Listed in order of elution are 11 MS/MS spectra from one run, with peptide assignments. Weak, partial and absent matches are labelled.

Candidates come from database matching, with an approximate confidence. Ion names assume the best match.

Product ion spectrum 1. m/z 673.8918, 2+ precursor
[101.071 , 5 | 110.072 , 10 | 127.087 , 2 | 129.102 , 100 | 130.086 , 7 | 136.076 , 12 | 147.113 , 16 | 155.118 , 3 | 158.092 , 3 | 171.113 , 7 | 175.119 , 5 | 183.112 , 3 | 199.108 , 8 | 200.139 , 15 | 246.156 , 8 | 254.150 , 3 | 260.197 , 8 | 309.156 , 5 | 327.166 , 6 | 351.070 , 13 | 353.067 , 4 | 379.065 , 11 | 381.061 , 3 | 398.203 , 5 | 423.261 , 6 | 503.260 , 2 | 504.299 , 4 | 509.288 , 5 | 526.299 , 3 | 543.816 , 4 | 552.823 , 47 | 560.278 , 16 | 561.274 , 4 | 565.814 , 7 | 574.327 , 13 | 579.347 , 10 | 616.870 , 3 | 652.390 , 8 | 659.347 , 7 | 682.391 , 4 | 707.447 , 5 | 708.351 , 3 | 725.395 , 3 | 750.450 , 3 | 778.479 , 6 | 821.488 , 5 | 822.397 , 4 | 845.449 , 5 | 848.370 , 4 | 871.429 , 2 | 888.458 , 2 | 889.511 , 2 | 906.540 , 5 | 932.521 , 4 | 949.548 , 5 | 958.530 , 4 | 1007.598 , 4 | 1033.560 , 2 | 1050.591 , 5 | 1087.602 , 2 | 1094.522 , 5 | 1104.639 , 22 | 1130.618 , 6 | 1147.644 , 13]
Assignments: 147.113 [y1 +K], 260.197 [y2 +I], 423.261 [y3 +Y], 579.347 [y5 +GV], 750.450 [y6 +K[Carbamyl]], 821.488 [y7 +A], 949.548 [y8 +Q], 1050.591 [y9 +T], 1147.644 [y10 +P], 574.327 [y10++], 200.139 [b2 +AK], 526.299 [b5 +PTQ], 129.102 [y1-H2O], 130.086 [y1-NH3], 932.521 [y8-NH3], 1033.560 [y9-NH3], 1130.618 [y10-NH3], 565.814 [y10-NH3++], 183.112 [b2-NH3], 309.156 [internal PTQ-H2O], 327.166 [internal PTQ], 398.203 [internal PTQA], 101.071 [immonium Q], 136.076 [immonium Y]
Leading candidate: AKPTQAK[Carbamyl]GVYIK
Certainty: 80%

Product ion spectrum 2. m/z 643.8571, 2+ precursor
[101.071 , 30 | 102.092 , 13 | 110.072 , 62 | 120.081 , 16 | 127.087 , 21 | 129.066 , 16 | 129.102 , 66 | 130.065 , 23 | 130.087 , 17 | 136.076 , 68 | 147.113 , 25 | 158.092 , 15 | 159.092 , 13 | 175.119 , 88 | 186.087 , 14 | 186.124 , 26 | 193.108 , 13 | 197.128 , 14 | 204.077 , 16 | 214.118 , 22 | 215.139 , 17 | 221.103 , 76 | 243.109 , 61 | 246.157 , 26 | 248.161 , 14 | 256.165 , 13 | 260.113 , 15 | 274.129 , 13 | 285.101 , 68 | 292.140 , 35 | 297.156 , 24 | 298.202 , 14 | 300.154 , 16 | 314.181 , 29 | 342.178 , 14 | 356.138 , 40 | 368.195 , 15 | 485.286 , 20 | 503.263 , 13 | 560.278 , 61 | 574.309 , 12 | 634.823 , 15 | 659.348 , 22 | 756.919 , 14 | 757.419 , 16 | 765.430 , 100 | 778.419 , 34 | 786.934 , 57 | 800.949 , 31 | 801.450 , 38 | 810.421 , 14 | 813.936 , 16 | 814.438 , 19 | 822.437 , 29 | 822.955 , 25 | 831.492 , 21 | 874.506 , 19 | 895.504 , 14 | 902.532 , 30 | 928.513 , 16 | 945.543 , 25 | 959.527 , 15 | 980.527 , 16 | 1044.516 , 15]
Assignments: 147.113 [y1 +K], 248.161 [y2 +T], 874.506 [y8], 945.543 [y9 +A], 129.066 [b2 +AG], 243.109 [b3 +N], 342.178 [b4 +V], 129.102 [y1-H2O], 130.087 [y1-NH3], 928.513 [y9-NH3], 101.071 [a2], 314.181 [a4]
Leading candidate: AGNVAADGVIK[Carbamyl]TK
Certainty: 40%

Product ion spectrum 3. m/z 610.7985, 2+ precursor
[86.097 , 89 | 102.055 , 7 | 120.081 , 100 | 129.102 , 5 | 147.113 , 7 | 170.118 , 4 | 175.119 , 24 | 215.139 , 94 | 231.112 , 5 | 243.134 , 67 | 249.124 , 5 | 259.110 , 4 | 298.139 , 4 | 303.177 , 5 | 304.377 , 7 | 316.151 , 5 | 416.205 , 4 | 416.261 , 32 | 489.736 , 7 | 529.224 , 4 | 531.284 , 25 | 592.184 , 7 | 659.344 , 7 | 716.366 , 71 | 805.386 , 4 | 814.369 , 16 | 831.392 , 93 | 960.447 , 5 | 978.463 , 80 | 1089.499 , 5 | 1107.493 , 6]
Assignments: 175.119 [y1 +R], 303.177 [y2 +Q], 416.261 [y3 +L], 531.284 [y4 +D], 659.344 [y5 +Q], 716.366 [y6 +G], 831.392 [y7 +N[Deamidated]], 416.205 [y7++], 978.463 [y8 +F], 489.736 [y8++], 1107.493 [y9 +E], 243.134 [b2 +LE], 814.369 [y7-NH3], 960.447 [y8-H2O], 1089.499 [y9-H2O], 215.139 [a2], 86.097 [immonium L/I], 102.055 [immonium E], 120.081 [immonium F]
Leading candidate: LEFN[Deamidated]GQDLQR
Certainty: 99%
Elemental formula: C52H81N15O19 | Theoretical neutral mass: 1219.5833 Da

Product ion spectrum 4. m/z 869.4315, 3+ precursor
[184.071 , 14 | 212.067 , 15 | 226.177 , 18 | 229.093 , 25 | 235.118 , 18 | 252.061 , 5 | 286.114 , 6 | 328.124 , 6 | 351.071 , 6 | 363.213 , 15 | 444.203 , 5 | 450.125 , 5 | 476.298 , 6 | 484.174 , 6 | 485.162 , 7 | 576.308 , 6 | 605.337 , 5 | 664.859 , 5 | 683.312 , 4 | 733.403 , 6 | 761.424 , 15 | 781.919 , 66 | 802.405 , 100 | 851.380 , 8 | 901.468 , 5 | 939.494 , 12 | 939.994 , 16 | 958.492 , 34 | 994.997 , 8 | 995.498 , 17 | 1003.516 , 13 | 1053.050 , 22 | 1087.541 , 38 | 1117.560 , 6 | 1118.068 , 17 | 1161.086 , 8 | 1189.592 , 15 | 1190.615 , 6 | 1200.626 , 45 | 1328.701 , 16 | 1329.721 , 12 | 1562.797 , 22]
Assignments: 576.308 [y5], 802.405 [y7 +PE], 901.468 [y8 +V], 958.492 [y9 +G], 1087.541 [y10 +E], 1200.626 [y11 +I], 1328.701 [y12 +K], 664.859 [y12++], 733.403 [y13++ +H], 1562.797 [y14 +P], 781.919 [y14++], 939.494 [y17++ +SLD], 1003.516 [y18++ +Q], 1053.050 [y19++ +V], 1117.560 [y20++ +E], 1161.086 [y21++ +S], 1189.592 [y22++ +G], 229.093 [b2 +NN], 286.114 [b3 +G], 994.997 [y18-NH3++], 212.067 [b2-NH3], 484.174 [b5-H2O], 485.162 [b5-NH3], 235.118 [internal PH], 363.213 [internal PHK], 476.298 [internal PHKI], 605.337 [internal PHKIE], 939.994 [y17++ isotope], 995.498 [y18-NH3++ isotope]
Leading candidate: NNGSEVQSLDPHKIEGVPESNVSR[Methyl]
Certainty: 55%
Lower-ranked matches: NNGSEVQSLDPHKIEGVPE[Methyl]SNVSR - 30%
The peaks do not settle the modification site.

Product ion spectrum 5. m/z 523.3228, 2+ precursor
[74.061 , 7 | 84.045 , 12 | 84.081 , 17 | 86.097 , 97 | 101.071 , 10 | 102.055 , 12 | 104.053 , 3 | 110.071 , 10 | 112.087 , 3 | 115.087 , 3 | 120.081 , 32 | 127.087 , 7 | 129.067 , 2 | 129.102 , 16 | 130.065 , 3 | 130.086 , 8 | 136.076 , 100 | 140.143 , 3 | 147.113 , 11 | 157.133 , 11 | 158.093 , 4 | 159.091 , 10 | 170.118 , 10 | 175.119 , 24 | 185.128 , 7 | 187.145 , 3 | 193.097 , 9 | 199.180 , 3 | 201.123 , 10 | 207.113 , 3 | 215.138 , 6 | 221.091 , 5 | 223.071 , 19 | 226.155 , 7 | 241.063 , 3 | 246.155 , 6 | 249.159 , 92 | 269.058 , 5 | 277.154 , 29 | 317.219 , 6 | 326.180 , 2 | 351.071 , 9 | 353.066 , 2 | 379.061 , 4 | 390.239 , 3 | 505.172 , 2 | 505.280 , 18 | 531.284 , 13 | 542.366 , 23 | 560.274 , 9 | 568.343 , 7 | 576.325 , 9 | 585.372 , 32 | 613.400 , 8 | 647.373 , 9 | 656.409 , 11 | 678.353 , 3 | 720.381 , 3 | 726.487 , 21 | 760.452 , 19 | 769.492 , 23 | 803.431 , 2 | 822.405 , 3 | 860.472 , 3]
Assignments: 147.113 [y1 +K], 317.219 [y3 +GL], 585.372 [y5 +PK[Carbamyl]], 656.409 [y6 +A], 769.492 [y7 +L], 277.154 [b2 +YI], 390.239 [b3 +L], 129.102 [y1-H2O], 130.086 [y1-NH3], 568.343 [y5-NH3], 249.159 [a2], 157.133 [internal LA-CO], 185.128 [internal LA], 326.180 [internal PK[Carbamyl]G], 84.081 [immonium K-NH3], 86.097 [immonium L/I], 136.076 [immonium Y]
Leading candidate: YILAPK[Carbamyl]GLK
Certainty: 90%
Elemental formula: C50H84N12O12 | Theoretical neutral mass: 1044.6332 Da

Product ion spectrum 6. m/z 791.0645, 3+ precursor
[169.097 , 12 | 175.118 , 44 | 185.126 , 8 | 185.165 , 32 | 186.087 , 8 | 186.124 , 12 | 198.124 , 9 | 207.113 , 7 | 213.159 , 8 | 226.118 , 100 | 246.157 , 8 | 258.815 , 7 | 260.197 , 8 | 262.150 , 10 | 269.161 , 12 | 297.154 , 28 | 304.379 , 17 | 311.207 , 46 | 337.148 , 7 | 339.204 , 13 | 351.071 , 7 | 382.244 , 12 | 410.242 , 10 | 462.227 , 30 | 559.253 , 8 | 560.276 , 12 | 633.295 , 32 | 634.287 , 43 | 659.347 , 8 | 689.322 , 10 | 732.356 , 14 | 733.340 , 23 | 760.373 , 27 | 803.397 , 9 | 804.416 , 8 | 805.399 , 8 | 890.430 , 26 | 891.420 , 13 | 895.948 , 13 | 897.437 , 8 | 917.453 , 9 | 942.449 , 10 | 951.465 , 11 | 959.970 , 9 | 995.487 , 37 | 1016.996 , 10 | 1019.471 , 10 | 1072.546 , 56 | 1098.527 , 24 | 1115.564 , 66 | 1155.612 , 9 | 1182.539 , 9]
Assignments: 175.118 [y1 +R], 246.157 [y2 +A], 760.373 [y7], 1115.564 [y10 +PSK[Carbamyl]], 917.453 [y17++], 1016.996 [y19++ +AQ], 226.118 [b3 +GPA], 339.204 [b4 +I], 410.242 [b5 +A], 1098.527 [y10-NH3], 198.124 [a3], 311.207 [a4], 382.244 [a5]
Leading candidate: GPAIAQAFDAEGKPSK[Carbamyl]AAEGWAR
Certainty: 30%
Lower-ranked matches: GPAIAQAFDAEGK[Carbamyl]PSKAAEGWAR - 5%
The peaks do not settle the modification site.

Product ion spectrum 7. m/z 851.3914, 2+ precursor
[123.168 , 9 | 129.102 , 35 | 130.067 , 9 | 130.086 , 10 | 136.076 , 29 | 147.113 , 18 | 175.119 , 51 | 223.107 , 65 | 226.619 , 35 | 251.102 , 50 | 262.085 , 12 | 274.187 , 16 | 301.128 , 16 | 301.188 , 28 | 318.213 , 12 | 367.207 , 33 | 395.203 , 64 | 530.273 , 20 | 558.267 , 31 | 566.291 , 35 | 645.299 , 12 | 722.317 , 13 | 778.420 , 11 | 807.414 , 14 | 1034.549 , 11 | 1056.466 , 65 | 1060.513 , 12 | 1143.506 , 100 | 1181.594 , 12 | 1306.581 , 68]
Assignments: 175.119 [y1 +R], 274.187 [y2 +V], 1056.466 [y8], 1143.506 [y9 +S], 1306.581 [y10 +Y], 722.317 [y11++ +H], 395.203 [b4], 558.267 [b5 +Y], 645.299 [b6 +S], 367.207 [a4], 530.273 [a5], 223.107 [internal YS-CO], 251.102 [internal YS], 301.128 [internal HY], 136.076 [immonium Y]
Leading candidate: SGLHYSPM[Oxidation]FDFEVR isolated at M+1
Certainty: 85%
Elemental formula: C77H109N19O23S | Theoretical neutral mass: 1699.7664 Da

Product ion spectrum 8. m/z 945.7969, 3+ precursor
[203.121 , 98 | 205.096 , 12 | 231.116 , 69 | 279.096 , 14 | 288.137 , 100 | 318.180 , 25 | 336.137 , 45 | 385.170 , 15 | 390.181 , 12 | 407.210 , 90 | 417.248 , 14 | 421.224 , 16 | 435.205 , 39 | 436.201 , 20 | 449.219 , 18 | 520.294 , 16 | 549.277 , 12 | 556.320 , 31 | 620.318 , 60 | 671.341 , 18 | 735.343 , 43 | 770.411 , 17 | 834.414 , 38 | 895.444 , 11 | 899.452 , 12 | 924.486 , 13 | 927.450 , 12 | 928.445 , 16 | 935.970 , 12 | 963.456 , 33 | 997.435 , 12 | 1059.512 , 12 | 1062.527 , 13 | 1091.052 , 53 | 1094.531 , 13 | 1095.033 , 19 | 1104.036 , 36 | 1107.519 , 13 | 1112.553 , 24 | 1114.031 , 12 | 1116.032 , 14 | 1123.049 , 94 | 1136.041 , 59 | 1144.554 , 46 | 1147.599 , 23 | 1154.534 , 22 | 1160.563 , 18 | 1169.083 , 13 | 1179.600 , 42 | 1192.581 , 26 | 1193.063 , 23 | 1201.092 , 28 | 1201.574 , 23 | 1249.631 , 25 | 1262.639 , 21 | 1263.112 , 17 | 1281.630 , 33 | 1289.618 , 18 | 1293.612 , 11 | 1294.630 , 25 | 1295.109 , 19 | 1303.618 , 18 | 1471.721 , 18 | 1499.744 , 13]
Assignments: 436.201 [y3 +M[Oxidation]NR], 549.277 [y4 +I], 620.318 [y5 +A], 735.343 [y6 +D], 834.414 [y7 +V], 963.456 [y8 +E], 935.970 [y16++], 1116.032 [y20++], 1144.554 [y21++ +G], 1201.092 [y22++ +I], 231.116 [b2 +VM], 288.137 [b3 +G], 435.205 [b4 +F], 1289.618 [b13], 556.320 [y5-CH4SO], 671.341 [y6-CH4SO], 770.411 [y7-CH4SO], 899.452 [y8-CH4SO], 1107.519 [y20-NH3++], 1112.553 [y21-CH4SO++], 1136.041 [y21-NH3++], 1192.581 [y22-NH3++], 1294.630 [y24-NH3++], 1201.574 [b12-NH3], 928.445 [b18-NH3++], 203.121 [a2], 407.210 [a4], 205.096 [internal GF], 318.180 [internal GFI], 336.137 [internal MGF], 449.219 [internal MGFI]
Leading candidate: VMGFIGGTSDRPAPISDK[Carbamyl]EVDAIM[Oxidation]NR
Certainty: 75%

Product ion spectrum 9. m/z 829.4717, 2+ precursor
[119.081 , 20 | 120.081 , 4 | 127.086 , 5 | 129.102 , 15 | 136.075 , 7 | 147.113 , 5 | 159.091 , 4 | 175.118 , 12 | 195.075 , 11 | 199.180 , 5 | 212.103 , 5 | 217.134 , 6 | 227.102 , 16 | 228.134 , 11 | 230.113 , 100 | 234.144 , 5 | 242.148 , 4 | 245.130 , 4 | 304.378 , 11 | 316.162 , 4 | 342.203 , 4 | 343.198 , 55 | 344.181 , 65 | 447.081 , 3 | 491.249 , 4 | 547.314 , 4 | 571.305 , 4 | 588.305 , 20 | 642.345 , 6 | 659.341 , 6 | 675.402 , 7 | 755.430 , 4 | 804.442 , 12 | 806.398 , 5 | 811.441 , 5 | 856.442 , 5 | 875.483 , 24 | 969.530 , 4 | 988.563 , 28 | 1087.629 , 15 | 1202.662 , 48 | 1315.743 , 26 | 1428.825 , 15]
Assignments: none made
Leading candidate: none found

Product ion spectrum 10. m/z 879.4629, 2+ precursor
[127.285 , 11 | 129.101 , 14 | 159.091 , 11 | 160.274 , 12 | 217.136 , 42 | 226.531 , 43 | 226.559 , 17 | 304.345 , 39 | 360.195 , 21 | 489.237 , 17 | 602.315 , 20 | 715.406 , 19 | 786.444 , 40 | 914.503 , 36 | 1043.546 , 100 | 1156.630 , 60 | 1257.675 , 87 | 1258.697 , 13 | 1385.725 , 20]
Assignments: none made
Leading candidate: no reliable match

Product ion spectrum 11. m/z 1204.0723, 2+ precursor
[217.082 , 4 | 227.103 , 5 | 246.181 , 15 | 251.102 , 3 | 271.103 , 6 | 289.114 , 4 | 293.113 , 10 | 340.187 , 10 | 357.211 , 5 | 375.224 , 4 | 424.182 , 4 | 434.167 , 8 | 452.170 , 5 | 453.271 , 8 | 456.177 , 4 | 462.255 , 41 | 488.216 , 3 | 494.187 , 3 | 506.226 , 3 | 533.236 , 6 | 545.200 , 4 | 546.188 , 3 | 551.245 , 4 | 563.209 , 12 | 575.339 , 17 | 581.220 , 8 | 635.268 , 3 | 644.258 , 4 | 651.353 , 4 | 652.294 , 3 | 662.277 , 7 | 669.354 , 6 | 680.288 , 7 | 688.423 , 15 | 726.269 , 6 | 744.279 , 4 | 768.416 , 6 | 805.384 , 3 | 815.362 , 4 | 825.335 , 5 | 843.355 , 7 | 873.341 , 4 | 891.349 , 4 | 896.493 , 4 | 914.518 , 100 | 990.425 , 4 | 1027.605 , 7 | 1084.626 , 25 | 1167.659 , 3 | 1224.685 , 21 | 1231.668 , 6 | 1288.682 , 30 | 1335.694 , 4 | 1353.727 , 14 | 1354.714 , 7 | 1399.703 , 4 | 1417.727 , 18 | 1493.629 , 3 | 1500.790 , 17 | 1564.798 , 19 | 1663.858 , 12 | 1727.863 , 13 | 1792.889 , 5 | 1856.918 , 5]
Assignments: none made
Leading candidate: unassigned

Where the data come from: Proteins were digested with trypsin. Note that the data were acquired on Q Exactive HF with HCD fragmentation.